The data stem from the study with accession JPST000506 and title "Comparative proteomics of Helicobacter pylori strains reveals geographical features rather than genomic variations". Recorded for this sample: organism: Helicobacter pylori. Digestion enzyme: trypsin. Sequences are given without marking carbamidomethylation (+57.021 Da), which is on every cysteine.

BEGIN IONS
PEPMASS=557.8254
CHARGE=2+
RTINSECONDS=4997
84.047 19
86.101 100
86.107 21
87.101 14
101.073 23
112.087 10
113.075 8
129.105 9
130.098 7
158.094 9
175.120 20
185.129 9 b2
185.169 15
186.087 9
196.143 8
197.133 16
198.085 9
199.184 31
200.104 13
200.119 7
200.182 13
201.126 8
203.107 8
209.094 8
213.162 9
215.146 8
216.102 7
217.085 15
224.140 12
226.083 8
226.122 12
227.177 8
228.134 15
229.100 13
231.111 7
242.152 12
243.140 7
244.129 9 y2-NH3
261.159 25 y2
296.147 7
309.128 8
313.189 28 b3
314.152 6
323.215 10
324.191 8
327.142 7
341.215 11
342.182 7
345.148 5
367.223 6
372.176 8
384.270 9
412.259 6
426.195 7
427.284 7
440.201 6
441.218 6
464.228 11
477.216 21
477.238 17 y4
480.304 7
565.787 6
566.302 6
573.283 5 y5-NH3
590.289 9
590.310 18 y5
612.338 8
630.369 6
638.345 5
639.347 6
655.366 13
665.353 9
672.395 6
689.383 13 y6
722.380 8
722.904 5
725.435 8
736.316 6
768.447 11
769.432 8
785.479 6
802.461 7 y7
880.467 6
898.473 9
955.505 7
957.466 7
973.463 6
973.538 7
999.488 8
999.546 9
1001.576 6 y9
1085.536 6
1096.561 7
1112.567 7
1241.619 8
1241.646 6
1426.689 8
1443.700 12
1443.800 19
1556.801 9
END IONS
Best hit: IAQLVISENK
Probability: 90%
Calculated monoisotopic mass: 1113.6394 Da | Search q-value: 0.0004 | Precursor neutral mass: 1113.636 Da | Order taken from the database: S7-E8, N9-K10